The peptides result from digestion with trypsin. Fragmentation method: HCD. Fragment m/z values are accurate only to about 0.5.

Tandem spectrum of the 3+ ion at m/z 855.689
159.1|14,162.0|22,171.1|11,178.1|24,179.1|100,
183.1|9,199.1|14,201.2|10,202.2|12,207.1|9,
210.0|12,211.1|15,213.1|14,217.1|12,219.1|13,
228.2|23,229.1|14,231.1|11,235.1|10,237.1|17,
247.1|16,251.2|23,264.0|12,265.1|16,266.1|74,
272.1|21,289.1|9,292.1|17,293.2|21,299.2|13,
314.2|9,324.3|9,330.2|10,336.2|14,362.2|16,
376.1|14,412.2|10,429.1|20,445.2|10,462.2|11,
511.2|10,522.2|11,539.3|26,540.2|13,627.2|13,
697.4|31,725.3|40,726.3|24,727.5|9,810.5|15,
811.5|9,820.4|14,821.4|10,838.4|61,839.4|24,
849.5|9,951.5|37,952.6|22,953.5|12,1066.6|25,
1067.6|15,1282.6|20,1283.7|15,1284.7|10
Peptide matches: {"GNDDHWIIDTDYETYAVQYSC(cam)": "99%"}
Mods: carbamidomethylation on C21 | Molecular formula: C112H153N27O41S | Monoisotopic mass: 2564.0438 Da | Matched intensity: 46% | Bonds covered: 8 of 20 | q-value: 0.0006 | Neutral mass: 2564.045 Da | Peptide ends: one end was not made by the enzyme | Order not fixed by the main ion series: G1-H5, T10-D11, Y12-Q18
Peak annotations: 179.1 (y1+), 266.1 (y2+), 429.1 (y3+), 539.3 (b5+), 725.3 (b6+), 951.5 (b8+), 1066.6 (b9+), 1282.6 (b11+), 522.2 (b5-NH3+), 820.4 (b7-H2O+), 697.4 (a6+), 838.4 (b7+ or b14++), 159.1 (imm W), 726.3 (b6+ isotope), 952.6 (b8+ isotope), 1067.6 (b9+ isotope), 1283.7 (b11+ isotope)